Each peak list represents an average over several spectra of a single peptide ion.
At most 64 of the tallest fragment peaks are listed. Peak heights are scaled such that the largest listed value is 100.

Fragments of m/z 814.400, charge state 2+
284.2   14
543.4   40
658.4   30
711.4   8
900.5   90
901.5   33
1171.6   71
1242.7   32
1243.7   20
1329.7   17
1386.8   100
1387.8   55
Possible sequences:
* IQGSAGDVLEDDPVGR (confidence 90%)
Elemental formula: C67H110N20O27
Bonds covered: 7 of 15
Fragment assignments:
- y5, 543.4
- y6, 658.4
- y8, 900.5
- y11, 1171.6
- y12, 1242.7
- y13, 1329.7
- y14, 1386.8
- b8-NH3, 711.4
- y8 13C, 901.5
- y12 13C, 1243.7
- y14 13C, 1387.8

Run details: The sample is from Zea mays. MS/MS fragmentation: HCD. Fragment m/z values are accurate only to about 0.5.